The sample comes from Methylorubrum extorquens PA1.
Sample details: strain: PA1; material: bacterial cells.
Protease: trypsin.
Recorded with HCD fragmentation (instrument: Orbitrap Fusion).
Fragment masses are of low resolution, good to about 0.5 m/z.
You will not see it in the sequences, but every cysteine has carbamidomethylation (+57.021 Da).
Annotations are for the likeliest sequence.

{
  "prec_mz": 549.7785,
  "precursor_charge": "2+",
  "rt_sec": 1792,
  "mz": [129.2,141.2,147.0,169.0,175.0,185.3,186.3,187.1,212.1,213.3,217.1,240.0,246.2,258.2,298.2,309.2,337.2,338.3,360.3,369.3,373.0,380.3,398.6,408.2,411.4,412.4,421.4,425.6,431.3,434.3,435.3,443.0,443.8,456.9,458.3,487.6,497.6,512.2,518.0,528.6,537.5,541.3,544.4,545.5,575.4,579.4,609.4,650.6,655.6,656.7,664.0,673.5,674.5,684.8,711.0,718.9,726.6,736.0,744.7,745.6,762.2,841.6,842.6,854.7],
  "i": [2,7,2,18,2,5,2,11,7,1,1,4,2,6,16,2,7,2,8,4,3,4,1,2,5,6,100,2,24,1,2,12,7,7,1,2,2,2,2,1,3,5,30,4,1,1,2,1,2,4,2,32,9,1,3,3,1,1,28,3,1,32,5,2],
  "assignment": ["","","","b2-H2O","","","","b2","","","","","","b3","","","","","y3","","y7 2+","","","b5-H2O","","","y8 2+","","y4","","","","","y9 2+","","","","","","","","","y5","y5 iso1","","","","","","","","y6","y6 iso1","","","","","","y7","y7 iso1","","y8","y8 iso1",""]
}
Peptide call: EGAPAELANAR 0.99
Formula: C45H75N15O17
Calculated mass: 1097.5465 Da
Bond coverage: 7 of 10
Neutral mass: 1097.542 Da